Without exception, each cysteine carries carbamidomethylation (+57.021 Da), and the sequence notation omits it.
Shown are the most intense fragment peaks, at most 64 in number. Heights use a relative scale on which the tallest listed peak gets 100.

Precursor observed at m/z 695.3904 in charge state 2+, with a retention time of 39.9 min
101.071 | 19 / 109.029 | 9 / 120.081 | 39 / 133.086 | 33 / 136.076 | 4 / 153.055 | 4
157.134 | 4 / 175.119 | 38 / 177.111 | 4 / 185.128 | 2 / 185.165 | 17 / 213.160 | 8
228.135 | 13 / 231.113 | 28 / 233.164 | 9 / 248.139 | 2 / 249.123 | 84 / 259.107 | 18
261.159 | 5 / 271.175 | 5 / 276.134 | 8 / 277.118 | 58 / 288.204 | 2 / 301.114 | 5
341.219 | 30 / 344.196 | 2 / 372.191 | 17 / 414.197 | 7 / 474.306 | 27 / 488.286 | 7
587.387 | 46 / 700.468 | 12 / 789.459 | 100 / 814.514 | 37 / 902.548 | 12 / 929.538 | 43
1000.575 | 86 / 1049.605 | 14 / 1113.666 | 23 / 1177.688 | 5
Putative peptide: EFIADNIISVLR
Assignment confidence: 99%
Modifications: none
Monoisotopic mass: 1388.7664 Da
Error: -0.1 ppm
Backbone bonds with an ion: 9 of 11
Observed mass: 1388.766 Da
Residues whose order the peaks leave open: E1-F2, S9-V10
Ion assignments: 175.12 = y1+, 288.20 = y2+, 474.31 = y4+, 587.39 = y5+, 700.47 = y6+, 814.51 = y7+, 929.54 = y8+, 1000.58 = y9+, 1113.67 = y10+, 277.12 = b2+, 271.18 = y2-NH3+, 259.11 = b2-H2O+, 372.19 = b3-H2O+, 249.12 = a2+, 157.13 = internal IA-CO, 185.13 = internal IA, 185.17 = internal VL-CO, 213.16 = internal VL, 228.14 = internal NI, 233.16 = internal FI-CO, 261.16 = internal FI, 301.11 = internal ADN, 341.22 = internal NII, 414.20 = internal IADN, 120.08 = immonium F

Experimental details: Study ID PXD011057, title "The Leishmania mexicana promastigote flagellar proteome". This one is from Leishmania mexicana MHOM/GT/2001/U1103. Experimental condition: run type: fraction series; time: promastigote stage; material: deflagellated cell bodies; extract: detergent-soluble (1% octylglucoside supernatant); fraction: gel slice 3. Proteins were cut into peptides with trypsin. Mass spectrometer used: Q Exactive.